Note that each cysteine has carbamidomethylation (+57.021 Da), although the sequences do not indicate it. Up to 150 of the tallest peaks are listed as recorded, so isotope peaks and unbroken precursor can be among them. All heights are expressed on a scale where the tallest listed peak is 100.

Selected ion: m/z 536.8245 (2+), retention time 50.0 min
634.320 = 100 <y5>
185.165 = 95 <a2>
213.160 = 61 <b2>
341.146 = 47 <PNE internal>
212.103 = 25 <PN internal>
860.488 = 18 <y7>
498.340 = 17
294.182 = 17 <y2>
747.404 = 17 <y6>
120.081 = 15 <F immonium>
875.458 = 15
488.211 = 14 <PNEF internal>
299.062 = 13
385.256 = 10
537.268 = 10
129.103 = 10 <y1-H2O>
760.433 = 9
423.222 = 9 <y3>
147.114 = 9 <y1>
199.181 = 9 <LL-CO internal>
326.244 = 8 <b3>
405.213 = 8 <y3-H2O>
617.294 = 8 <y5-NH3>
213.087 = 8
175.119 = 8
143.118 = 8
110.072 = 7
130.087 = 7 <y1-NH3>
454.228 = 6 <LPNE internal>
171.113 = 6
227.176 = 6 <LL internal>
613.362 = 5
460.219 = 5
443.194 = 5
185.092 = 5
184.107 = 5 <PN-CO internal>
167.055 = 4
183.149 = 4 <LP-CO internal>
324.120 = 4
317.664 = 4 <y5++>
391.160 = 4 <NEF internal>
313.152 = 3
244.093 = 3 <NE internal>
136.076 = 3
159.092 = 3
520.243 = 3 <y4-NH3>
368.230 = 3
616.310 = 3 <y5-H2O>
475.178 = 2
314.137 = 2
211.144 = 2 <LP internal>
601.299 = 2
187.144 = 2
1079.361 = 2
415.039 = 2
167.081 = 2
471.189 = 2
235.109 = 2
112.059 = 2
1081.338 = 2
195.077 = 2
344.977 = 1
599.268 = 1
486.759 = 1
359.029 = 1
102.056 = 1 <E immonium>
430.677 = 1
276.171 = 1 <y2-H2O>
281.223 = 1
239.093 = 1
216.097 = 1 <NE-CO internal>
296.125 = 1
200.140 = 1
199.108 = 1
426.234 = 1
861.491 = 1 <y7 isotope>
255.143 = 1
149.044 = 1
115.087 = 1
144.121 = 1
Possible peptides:
1. IVLLPNEFK: 0.99
Chemical formula: C52H85N11O13; Calculated monoisotopic mass: 1071.6328 Da; Error: +1.5 ppm; Explained intensity: 73%; Backbone bonds with an ion: 6 of 8; Observed mass: 1071.634 Da; Order taken from the database: I1-V2, P5-N6
Apparently also in the isolation window: TPDFDIPLR (2+), giving y1 at 175.119, b2 at 199.108, b3 at 314.137, y3 at 385.256, y4 at 498.340, y6 at 760.433, y7 at 875.458

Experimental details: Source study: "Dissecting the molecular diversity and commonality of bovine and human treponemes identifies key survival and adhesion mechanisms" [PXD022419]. Conditions of this sample: organism: Treponema pedis; material: cell pellet. The digest was prepared with trypsin. Measured on Q Exactive.